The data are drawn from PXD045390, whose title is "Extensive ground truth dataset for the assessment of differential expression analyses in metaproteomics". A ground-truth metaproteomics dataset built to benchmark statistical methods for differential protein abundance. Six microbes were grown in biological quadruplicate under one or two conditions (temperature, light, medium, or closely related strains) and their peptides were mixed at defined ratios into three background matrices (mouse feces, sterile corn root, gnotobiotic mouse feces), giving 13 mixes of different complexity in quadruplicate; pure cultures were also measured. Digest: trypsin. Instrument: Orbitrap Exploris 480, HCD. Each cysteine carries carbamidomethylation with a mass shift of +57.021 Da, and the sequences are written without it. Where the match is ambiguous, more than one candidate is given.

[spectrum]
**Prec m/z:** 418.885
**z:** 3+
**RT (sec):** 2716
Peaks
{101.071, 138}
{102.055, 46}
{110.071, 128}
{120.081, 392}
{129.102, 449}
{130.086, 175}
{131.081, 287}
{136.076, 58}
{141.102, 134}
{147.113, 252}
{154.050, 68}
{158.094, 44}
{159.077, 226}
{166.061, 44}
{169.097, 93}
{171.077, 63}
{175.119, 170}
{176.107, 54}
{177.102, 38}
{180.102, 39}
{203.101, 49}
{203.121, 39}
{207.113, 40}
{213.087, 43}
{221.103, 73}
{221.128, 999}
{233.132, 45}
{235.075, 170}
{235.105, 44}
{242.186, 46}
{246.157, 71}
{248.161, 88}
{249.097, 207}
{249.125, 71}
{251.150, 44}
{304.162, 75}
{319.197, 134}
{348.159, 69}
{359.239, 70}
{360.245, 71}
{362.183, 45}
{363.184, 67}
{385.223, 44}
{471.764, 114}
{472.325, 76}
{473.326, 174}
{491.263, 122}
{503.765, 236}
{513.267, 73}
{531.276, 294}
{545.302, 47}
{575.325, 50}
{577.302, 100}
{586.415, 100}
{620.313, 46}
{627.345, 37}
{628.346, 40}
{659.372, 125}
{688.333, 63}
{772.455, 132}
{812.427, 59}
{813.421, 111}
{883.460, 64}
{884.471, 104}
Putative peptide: TFSM[Oxidation]IKPDATK [0.99]
Calculated mass: 1253.6326 Da
Explained intensity: 53%
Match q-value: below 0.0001
Measured neutral mass: 1253.633 Da
Residues whose order the peaks leave open: S3-M4, P7-D8
Ions assigned: 120.081 [imm. F]; 129.102 [y1-H2O]; 130.086 [y1-NH3]; 147.113 [y1]; 207.113 [internal FS-CO]; 213.087 [internal PD]; 221.128 [a2]; 235.075 [internal SM[Oxidation]]; 235.105 [internal FS]; 242.186 [internal IK]; 248.161 [y2]; 249.125 [b2]; 319.197 [y3]; 348.159 [internal SM[Oxidation]I]; 471.764 [y9-CH4SO^2]; 503.765 [y9^2]; 513.267 [y5-H2O]; 531.276 [y5]; 545.302 [y10-CH4SO^2]; 577.302 [y10^2]; 659.372 [y6]; 772.455 [y7]